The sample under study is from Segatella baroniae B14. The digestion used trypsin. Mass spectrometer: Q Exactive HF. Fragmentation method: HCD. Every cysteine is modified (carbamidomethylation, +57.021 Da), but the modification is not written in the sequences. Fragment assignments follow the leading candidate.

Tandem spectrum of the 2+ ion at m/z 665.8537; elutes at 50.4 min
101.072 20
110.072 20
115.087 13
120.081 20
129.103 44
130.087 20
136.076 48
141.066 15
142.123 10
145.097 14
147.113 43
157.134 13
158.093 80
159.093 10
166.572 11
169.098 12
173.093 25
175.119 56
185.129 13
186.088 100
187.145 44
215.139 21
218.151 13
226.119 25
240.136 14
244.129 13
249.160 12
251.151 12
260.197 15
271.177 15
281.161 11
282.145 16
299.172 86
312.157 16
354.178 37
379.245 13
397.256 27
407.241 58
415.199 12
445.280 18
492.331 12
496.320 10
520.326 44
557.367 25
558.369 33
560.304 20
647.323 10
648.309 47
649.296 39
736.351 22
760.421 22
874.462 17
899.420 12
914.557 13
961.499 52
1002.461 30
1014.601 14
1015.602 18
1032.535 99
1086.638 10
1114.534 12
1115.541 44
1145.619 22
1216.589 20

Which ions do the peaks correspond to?
147.113 → y1
218.151 → y2
445.280 → y4
560.304 → y5
760.421 → y7
874.462 → y8
961.499 → y9
1032.535 → y10
1145.619 → y11
186.088 → b2
299.172 → b3
129.103 → y1-H2O
130.087 → y1-NH3
281.161 → b3-H2O
282.145 → b3-NH3
158.093 → a2
271.177 → a3

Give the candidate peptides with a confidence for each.
NAIASNSIDNLAK
Posterior probability: 99%

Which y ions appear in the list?
y1, y2, y4, y5, y7, y8, y9, y10 and y11.

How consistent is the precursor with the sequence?
Error +3.0 ppm vs. calculated m/z 665.8517.

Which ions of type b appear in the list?
b2 and b3.